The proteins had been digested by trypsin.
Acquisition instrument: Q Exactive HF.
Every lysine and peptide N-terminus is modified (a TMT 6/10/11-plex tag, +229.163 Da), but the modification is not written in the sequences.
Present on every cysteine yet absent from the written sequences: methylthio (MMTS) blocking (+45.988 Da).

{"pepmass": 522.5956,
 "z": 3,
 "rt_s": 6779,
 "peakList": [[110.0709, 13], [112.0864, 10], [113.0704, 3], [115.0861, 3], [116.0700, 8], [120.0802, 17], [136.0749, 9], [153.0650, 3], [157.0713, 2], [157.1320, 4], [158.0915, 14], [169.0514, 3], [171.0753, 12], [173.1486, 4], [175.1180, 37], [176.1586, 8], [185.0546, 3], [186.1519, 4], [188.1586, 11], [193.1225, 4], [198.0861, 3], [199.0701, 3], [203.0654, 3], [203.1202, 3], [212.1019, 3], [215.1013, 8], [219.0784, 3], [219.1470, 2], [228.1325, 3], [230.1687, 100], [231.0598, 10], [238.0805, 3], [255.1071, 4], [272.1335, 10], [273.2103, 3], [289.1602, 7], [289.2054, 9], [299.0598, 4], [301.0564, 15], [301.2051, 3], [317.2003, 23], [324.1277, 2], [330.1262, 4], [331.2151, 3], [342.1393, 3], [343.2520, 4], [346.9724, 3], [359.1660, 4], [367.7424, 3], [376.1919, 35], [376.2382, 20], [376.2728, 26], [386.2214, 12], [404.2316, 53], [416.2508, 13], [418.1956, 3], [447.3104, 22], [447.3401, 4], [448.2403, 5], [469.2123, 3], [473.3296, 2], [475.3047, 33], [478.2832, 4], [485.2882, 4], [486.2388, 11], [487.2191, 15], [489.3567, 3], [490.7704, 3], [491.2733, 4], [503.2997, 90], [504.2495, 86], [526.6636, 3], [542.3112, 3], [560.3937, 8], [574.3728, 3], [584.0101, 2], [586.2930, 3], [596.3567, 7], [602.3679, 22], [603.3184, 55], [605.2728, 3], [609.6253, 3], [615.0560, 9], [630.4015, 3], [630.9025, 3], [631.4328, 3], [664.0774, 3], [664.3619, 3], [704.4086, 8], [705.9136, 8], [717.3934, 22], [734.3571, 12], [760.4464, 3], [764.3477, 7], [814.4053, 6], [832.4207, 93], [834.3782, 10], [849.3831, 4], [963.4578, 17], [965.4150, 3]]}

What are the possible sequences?
SSVVDDMVQSNR [99%]

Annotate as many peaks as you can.
112.0864: imm(R-NH3) | 158.0915: y_1-NH3 | 175.1180: y_1 | 203.0654: internal DD-CO | 215.1013: internal VD | 228.1325: internal VQ | 230.1687: tag ion | 231.0598: internal DD | 272.1335: y_2-NH3 | 289.1602: y_2 | 289.2054: a_1 | 317.2003: b_1 | 330.1262: internal VDD | 359.1660: y_3-NH3 | 376.1919: y_3 | 376.2382: a_2 | 386.2214: b_2-H2O | 404.2316: b_2 | 475.3047: a_3 | 485.2882: b_3-H2O | 486.2388: y_4-H2O | 487.2191: y_4-NH3 | 503.2997: b_3 | 504.2495: y_4 | 574.3728: a_4 | 586.2930: y_5-NH3 | 602.3679: b_4 | 603.3184: y_5 | 717.3934: b_5 | 734.3571: y_6 | 814.4053: b_6-H2O | 832.4207: b_6 | 849.3831: y_7 | 963.4578: b_7

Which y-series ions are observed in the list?
y1, y2, y3, y4, y5, y6 and y7.